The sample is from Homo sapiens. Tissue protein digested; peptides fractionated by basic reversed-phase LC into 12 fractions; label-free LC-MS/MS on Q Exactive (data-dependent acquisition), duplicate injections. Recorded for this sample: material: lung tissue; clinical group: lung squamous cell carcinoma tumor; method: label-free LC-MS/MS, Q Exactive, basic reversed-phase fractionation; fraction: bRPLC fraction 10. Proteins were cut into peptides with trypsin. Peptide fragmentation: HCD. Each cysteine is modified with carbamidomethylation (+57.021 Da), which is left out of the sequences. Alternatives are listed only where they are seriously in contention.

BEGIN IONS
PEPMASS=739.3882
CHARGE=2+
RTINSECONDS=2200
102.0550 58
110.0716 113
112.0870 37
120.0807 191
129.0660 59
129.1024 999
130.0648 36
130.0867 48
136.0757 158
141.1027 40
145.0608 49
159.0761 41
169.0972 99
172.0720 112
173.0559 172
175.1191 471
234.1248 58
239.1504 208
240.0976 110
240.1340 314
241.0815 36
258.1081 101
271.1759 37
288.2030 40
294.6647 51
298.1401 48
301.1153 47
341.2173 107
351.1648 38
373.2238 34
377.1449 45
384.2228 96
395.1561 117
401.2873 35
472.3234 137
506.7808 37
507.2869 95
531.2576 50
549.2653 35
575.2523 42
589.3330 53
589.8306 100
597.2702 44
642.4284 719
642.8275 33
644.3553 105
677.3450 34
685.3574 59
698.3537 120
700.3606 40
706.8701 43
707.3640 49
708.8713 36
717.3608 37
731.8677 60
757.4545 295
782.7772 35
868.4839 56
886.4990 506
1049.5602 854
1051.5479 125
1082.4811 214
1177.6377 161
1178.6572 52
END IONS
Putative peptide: [Carbamyl]-EQKYEDGIALLR
Est. probability: 99%
Monoisotopic mass: 1476.7573 Da; Cleavages seen: 10 of 11; Protein match: Anaphase-promoting complex subunit 7 (ANAPC7, Q9UJX3); Protein positions: 455-466; Protein's organism: Homo sapiens; Residues the ladder does not order: G7-I8
Peak annotations: imm E = 102.0550 | imm R-NH3 = 112.0870 | imm Y = 136.0757 | a1 = 145.0608 | b1 = 173.0559 | y1 = 175.1191 | y2-NH3 = 271.1759 | y2 = 288.2030 | b2 = 301.1153 | y3 = 401.2873 | y4 = 472.3234 | QKYE internal = 549.2653 | y10 2+ = 589.3330 | y6 = 642.4284 | y11-H2O 2+ = 644.3553 | y7 = 757.4545 | y8-H2O = 868.4839 | y8 = 886.4990 | y9 = 1049.5602